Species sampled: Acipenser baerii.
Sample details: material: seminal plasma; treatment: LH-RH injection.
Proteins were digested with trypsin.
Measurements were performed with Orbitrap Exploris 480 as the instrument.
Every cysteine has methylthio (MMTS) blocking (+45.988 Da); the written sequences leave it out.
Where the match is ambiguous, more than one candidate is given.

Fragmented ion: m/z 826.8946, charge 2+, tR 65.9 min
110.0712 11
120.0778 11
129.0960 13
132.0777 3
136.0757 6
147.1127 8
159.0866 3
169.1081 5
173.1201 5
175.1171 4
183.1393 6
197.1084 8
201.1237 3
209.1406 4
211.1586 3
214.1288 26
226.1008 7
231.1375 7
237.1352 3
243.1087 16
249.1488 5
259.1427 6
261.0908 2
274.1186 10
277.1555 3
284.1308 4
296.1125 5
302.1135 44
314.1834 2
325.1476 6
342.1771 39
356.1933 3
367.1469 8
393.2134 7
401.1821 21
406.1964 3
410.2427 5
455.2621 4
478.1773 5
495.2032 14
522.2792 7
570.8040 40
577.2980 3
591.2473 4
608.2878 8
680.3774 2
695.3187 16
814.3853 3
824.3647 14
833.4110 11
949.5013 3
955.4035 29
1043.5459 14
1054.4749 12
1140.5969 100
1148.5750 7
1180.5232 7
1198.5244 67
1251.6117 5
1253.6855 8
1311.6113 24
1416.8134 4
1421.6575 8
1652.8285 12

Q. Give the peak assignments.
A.
y11: 1198.5244
b3: 342.1771
y8: 955.4035
y12: 1311.6113
y6: 695.3187
y4: 495.2032
y7: 824.3647
y9: 1054.4749
y5: 608.2878
y13-H2O: 1421.6575
y1: 147.1127
y3: 367.1469
y11-H2O: 1180.5232
b3-NH3: 325.1476
y2: 296.1125
y4-NH3: 478.1773
b4: 455.2621
y11-NH3++: 591.2473
internal-NQI: 356.1933
a3: 314.1834
b7-H2O: 680.3774

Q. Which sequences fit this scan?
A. VNQIGSVMESIQACK [very strong, 99%]

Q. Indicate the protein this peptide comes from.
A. phosphopyruvate hydratase (A4ZDY5), residues 344 to 358; it is shared, with other genes numbering 1.